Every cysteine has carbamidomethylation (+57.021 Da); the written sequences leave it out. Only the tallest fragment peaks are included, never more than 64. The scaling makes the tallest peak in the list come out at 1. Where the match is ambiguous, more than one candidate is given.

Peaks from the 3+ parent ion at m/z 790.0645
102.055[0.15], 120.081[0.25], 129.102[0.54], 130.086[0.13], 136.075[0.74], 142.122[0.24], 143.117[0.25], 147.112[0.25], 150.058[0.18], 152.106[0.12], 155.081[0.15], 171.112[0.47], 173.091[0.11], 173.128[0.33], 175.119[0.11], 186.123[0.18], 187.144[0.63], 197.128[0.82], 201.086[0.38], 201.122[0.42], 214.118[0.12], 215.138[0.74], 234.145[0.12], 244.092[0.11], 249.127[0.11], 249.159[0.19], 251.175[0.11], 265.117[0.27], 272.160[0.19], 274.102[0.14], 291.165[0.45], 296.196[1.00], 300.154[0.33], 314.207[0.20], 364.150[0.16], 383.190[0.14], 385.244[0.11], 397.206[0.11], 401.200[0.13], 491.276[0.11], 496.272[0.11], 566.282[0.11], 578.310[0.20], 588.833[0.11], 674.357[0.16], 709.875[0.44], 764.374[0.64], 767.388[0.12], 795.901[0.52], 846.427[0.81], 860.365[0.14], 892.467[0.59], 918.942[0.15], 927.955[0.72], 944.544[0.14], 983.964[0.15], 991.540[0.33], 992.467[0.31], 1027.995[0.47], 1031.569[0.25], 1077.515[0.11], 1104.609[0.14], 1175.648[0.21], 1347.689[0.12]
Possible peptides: {"LTVAEYTGDAGDALVKGESSLGSK": "confident"}
Precursor error: -3.7 ppm
Matched intensity: 86%
Cleavages seen: 19 of 23
Taxon: Salmo salar
Measured neutral mass: 2367.172 Da
Order not shown by the fragments: L1-T2, G11-D12, G17-E18, S20-L21
Peak annotations:
102.055[0.15] "E immonium", 120.081[0.25] "unassigned", 129.102[0.54] "y1-H2O", 130.086[0.13] "y1-NH3", 136.075[0.74] "Y immonium", 142.122[0.24] "unassigned", 143.117[0.25] "int(VA-CO)", 147.112[0.25] "y1", 150.058[0.18] "unassigned", 152.106[0.12] "unassigned", 155.081[0.15] "unassigned", 171.112[0.47] "int(VA)", 173.091[0.11] "int(AE-CO)", 173.128[0.33] "int(TV-CO)", 175.119[0.11] "unassigned", 186.123[0.18] "int(KG)", 187.144[0.63] "a2", 197.128[0.82] "b2-H2O", 201.086[0.38] "int(AE)", 201.122[0.42] "int(TV)", 214.118[0.12] "unassigned", 215.138[0.74] "b2", 234.145[0.12] "y2", 244.092[0.11] "int(GDA)", 249.127[0.11] "unassigned", 249.159[0.19] "unassigned", 251.175[0.11] "unassigned", 265.117[0.27] "int(YT)", 272.160[0.19] "int(TVA)", 274.102[0.14] "int(TGD)", 291.165[0.45] "y3", 296.196[1.00] "b3-H2O", 300.154[0.33] "int(VAE)", 314.207[0.20] "b3", 364.150[0.16] "int(AEY)", 383.190[0.14] "unassigned", 385.244[0.11] "b4", 397.206[0.11] "unassigned", 401.200[0.13] "int(TVAE)", 491.276[0.11] "y5", 496.272[0.11] "y10^2+", 566.282[0.11] "unassigned", 578.310[0.20] "y6", 588.833[0.11] "unassigned", 674.357[0.16] "y14^2+", 709.875[0.44] "y15^2+", 764.374[0.64] "y8", 767.388[0.12] "y16^2+", 795.901[0.52] "y17^2+", 846.427[0.81] "y18^2+", 860.365[0.14] "unassigned", 892.467[0.59] "y9", 918.942[0.15] "y19-H2O^2+", 927.955[0.72] "y19^2+", 944.544[0.14] "unassigned", 983.964[0.15] "y20-NH3^2+", 991.540[0.33] "y10", 992.467[0.31] "y20^2+", 1027.995[0.47] "y21^2+", 1031.569[0.25] "unassigned", 1077.515[0.11] "y22^2+", 1104.609[0.14] "y11", 1175.648[0.21] "y12", 1347.689[0.12] "y14"

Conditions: Taxon: Salmo salar. Recorded for this sample: material: blood serum. Protein digestion was performed with trypsin. Run on Q Exactive, fragmented with HCD.